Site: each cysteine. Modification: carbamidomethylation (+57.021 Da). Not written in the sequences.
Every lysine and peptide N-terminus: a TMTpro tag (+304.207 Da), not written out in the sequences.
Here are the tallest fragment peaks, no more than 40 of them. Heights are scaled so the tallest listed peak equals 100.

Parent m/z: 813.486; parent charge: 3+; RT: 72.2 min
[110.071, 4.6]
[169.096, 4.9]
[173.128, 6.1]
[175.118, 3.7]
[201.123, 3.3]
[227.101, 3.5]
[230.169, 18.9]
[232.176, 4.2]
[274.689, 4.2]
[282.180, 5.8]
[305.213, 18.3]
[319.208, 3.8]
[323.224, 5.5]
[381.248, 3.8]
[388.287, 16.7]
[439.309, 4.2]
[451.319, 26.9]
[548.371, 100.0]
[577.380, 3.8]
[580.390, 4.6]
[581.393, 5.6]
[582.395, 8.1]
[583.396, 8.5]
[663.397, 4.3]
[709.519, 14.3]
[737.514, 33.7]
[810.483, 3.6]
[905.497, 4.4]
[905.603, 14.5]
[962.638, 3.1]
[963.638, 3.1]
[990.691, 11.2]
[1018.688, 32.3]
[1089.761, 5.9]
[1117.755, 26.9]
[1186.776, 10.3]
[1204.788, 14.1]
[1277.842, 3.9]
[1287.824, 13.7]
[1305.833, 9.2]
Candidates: {"KPALVSTVEGGQDPK": 0.99}
Calculated monoisotopic mass: 2437.4362 Da | Explained intensity: 78% | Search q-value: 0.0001 | From protein: Protein RRP5 homolog (Pdcd11, Q6NS46) | Organism: Mus musculus
Matched peaks:
m/z 169.096: int. PA
m/z 173.128: int. TV-CO
m/z 201.123: int. TV
m/z 274.689: y2++
m/z 282.180: int. PAL
m/z 305.213: tag ion
m/z 381.248: int. PALV
m/z 451.319: y1
m/z 548.371: y2
m/z 663.397: y3
m/z 709.519: a1
m/z 737.514: b1
m/z 905.497: y6
m/z 905.603: b3
m/z 990.691: a4
m/z 1018.688: b4
m/z 1089.761: a5
m/z 1117.755: b5
m/z 1186.776: b6-H2O
m/z 1204.788: b6
m/z 1277.842: a7
m/z 1287.824: b7-H2O
m/z 1305.833: b7

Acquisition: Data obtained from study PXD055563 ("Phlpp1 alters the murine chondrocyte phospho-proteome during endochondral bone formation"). The sample material stems from Mus musculus. Sample details: material: chondrocytes; extract: total protein (unenriched); fraction: 12. The enzyme used for digestion was trypsin. These spectra were measured on Orbitrap Fusion Lumos.